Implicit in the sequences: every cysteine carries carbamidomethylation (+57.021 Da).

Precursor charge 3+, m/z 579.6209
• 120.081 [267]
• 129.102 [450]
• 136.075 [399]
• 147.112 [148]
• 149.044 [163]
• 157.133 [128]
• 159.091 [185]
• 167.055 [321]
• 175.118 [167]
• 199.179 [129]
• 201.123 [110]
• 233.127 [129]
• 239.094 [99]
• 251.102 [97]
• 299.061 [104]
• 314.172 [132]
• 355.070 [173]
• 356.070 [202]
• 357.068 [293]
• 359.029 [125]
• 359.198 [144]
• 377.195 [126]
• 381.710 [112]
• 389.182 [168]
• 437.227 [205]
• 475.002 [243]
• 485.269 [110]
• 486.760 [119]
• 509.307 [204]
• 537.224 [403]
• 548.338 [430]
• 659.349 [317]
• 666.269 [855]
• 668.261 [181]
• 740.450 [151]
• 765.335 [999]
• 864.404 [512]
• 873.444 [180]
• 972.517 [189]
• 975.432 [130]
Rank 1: IKNEPYQVVECAMR (prob. 0.99)
Mods: only the fixed ones; Formula: C74H121N21O23S2; Theoretical neutral mass: 1735.8386 Da; Precursor error: +1.3 ppm; Bonds covered: 7 of 13; Precursor neutral mass: 1735.841 Da
Ion assignments:
136.075: immonium Y
175.118: y1
377.195: y3
389.182: internal PYQ
437.227: b7^2
485.269: b4
486.760: b8^2
537.224: y4
666.269: y5
765.335: y6
864.404: y7
873.444: b7
972.517: b8
975.432: y8-17

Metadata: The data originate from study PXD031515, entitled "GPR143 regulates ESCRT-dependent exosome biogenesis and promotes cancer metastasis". In terms of species, the sample is from Homo sapiens. Source instrument: Q Exactive.